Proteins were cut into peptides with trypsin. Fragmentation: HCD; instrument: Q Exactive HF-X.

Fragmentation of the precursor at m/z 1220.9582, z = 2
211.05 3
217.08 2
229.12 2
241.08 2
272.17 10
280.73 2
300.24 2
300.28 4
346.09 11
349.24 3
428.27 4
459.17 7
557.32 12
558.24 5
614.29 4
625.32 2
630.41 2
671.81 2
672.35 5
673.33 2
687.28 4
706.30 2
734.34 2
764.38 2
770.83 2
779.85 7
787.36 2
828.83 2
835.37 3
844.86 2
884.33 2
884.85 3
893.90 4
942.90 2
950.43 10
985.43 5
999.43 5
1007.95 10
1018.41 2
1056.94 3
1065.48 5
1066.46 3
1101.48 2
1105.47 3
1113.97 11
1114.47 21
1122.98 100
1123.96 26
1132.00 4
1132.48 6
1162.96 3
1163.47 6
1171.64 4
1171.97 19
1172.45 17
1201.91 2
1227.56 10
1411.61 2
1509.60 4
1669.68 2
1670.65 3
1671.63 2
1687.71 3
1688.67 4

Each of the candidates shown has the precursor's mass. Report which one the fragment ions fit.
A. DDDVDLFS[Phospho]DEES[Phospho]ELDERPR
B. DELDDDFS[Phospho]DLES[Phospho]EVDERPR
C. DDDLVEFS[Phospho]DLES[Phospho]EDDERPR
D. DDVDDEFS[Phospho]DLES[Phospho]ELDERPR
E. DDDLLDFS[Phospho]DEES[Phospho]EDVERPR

C - DDDLVEFS[Phospho]DLES[Phospho]EDDERPR.

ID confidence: very strong, 99%
Marked peaks: 272.17 is y2, 428.27 is y3, 557.32 is y4, 672.35 is y5, 787.36 is y6, 346.09 is b3, 459.17 is b4, 558.24 is b5, 687.28 is b6, 985.43 is y8-H3PO4, 1114.47 is y9-H3PO4, 1227.56 is y10-H3PO4, 828.83 is y13-H3PO4^2, 999.43 is y16-H3PO4^2, 1056.94 is y17-H3PO4^2, 1171.97 is prec-H3PO4^2